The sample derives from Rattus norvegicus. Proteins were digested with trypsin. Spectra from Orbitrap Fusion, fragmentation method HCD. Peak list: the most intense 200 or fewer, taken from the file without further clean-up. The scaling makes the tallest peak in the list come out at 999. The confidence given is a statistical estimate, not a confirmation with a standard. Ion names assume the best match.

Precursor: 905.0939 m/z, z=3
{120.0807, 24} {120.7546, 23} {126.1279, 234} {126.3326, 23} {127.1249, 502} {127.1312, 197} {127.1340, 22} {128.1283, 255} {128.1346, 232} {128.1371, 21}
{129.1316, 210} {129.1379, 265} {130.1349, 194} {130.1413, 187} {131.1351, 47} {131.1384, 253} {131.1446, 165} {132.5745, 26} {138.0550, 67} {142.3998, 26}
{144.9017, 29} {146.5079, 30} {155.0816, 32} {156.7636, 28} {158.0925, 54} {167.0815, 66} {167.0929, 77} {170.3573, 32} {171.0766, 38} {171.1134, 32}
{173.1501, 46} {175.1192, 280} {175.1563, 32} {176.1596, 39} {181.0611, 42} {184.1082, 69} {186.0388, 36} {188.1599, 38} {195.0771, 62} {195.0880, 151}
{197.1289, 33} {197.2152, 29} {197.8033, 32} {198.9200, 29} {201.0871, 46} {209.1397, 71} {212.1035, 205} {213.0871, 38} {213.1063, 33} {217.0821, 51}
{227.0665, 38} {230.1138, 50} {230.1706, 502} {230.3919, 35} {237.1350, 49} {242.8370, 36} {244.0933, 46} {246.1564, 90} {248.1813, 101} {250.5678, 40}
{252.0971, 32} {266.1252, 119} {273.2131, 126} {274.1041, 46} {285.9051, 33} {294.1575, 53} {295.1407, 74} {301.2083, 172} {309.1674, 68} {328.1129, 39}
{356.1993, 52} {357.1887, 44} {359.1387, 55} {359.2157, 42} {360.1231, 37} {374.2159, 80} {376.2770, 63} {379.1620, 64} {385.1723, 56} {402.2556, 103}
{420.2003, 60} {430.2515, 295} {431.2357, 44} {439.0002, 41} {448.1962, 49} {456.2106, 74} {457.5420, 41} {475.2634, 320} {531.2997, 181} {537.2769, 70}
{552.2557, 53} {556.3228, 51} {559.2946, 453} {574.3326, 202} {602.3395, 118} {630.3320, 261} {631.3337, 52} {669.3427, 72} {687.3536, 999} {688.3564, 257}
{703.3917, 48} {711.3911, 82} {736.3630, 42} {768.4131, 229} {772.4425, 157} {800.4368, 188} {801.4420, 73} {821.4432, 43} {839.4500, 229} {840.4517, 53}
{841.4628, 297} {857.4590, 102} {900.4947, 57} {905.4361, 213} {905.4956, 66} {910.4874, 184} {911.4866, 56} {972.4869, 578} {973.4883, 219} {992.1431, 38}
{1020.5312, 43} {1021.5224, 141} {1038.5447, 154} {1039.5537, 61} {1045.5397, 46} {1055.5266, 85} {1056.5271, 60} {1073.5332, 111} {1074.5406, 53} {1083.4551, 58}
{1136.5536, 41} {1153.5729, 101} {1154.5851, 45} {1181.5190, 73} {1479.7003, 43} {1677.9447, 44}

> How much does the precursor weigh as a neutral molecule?
2712.260 Da, where the mass equals 3 times (m/z − 1.00728).

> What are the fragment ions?
175.1192 → y1 +R
246.1564 → y2 +A
374.2159 → y3 +Q
475.2634 → y4 +T
574.3326 → y5 +V
711.3911 → y6 +H
356.1993 → y6++
768.4131 → y7 +G
839.4500 → y8 +A
910.4874 → y9 +A
1038.5447 → y10 +Q
1153.5729 → y11 +D
301.2083 → b1 +(tmt)-A
430.2515 → b2 +E
559.2946 → b3 +E
630.3320 → b4 +A
687.3536 → b5 +G
800.4368 → b6 +I
857.4590 → b7 +G
972.4869 → b8 +D
1073.5332 → b9 +T
158.0925 → y1-NH3
357.1887 → y3-NH3
556.3228 → y5-H2O
821.4432 → y8-H2O
1020.5312 → y10-H2O
1021.5224 → y10-NH3
1136.5536 → y11-NH3
1479.7003 → y14-CH4SO
669.3427 → b5-H2O
1055.5266 → b9-H2O
273.2131 → a1
402.2556 → a2
531.2997 → a3
602.3395 → a4
772.4425 → a6
1045.5397 → a9
167.0929 → GH-CO internal
171.1134 → GI internal
184.1082 → PN-CO internal
195.0880 → GH internal
201.0871 → EA internal
209.1397 → HV-CO internal
212.1035 → PN internal
217.0821 → DT internal
230.1138 → TQ internal
237.1350 → HV internal
244.0933 → DQ internal
266.1252 → AGH internal
274.1041 → GDT internal
294.1575 → GHV internal
359.1387 → PNM(ox) internal
230.1706 → tag ion
126.1279 → reporter
127.1249 → reporter
127.1312 → reporter
127.1340 → reporter
128.1283 → reporter
128.1346 → reporter
128.1371 → reporter
129.1316 → reporter
129.1379 → reporter
130.1349 → reporter
130.1413 → reporter
131.1351 → reporter
131.1384 → reporter
131.1446 → reporter
213.1063 → PN internal iso1
631.3337 → b4 iso1
688.3564 → b5 iso1
801.4420 → b6 iso1
840.4517 → y8 iso1
911.4866 → y9 iso1
973.4883 → b8 iso1
1039.5537 → y10 iso1
1056.5271 → b9-H2O iso1
1074.5406 → b9 iso1
1154.5851 → y11 iso1

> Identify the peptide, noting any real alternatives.
(tmt)-AEEAGIGDTPNM(ox)EDQAAGHVTQAR
Confidence in the match: 0.99